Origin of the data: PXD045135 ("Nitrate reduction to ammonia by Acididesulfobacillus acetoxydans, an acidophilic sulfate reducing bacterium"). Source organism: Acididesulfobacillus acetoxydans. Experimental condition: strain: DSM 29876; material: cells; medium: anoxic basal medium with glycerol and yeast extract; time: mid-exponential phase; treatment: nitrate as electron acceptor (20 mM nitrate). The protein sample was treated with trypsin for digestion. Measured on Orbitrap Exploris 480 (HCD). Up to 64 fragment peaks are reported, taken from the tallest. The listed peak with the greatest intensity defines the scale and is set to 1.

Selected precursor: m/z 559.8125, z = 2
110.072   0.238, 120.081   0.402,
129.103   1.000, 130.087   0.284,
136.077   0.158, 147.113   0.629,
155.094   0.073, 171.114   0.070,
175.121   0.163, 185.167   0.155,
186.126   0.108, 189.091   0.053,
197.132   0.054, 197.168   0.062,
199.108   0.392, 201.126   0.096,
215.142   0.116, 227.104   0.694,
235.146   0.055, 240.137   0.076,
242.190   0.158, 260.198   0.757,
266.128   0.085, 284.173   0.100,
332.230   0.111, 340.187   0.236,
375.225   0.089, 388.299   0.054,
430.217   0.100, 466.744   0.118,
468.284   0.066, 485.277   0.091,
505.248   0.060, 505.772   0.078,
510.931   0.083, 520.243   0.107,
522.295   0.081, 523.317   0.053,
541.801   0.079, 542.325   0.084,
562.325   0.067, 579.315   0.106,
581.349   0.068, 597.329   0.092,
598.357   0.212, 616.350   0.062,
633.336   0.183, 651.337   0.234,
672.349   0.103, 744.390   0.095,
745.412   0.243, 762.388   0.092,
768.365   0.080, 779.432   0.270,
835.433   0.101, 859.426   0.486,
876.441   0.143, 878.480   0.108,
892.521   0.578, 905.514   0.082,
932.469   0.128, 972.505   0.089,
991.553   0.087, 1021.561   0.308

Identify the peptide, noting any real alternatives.
PELKEFDLK [firm]

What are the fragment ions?
ion	m/z
y1-H2O	129.103
y2	260.198
b2	227.104
y1	147.113
y7	892.521
b7	859.426
imm. F	120.081
a2	199.108
y8	1021.561
y1-NH3	130.087
y6	779.432
b3	340.187
y5	651.337
y2-H2O	242.190
internal-KEFD	520.243
b5-H2O	579.315
b7^2	430.217
b6	744.390
b5	597.329
b8	972.505
y3	375.225
y4	522.295
b4	468.284

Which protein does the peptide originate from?
Methyl-accepting chemotaxis protein (DEACI_0123, A0A8S0XUJ7), residues 2 to 10.